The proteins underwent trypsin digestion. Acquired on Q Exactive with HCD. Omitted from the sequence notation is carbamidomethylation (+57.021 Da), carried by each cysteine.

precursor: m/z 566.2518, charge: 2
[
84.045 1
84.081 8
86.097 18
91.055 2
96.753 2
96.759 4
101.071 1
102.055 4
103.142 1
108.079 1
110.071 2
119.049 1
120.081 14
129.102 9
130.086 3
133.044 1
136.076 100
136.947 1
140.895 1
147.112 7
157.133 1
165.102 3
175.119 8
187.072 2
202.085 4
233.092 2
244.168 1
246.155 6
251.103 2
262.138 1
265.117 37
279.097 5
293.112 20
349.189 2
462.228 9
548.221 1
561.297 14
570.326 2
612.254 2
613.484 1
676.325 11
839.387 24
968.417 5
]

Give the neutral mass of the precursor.
Evaluating 2 × (m/z − 1.00728) gives 1130.489 Da.

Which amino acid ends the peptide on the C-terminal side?
Residue: arginine (R).

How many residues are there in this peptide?
The peptide has 9 residues.

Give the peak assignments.
175.119 y1 +R, 246.155 y2 +A, 462.228 y4 +SE, 561.297 y5 +V, 676.325 y6 +D, 839.387 y7 +Y, 293.112 b2 +YE, 265.117 a2, 251.103 internal YD-CO, 279.097 internal YD, 84.045 imm(E-H2O), 102.055 imm(E), 136.076 imm(Y)

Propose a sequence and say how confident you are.
* YEYDVSEAR, very strong, 99%

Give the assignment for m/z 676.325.
That's y6 at m/z 676.325, in other words the last 6 residues (DVSEAR), charge 1+.

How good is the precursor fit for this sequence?
A theoretical m/z of 566.2513 puts the error at +0.9 ppm.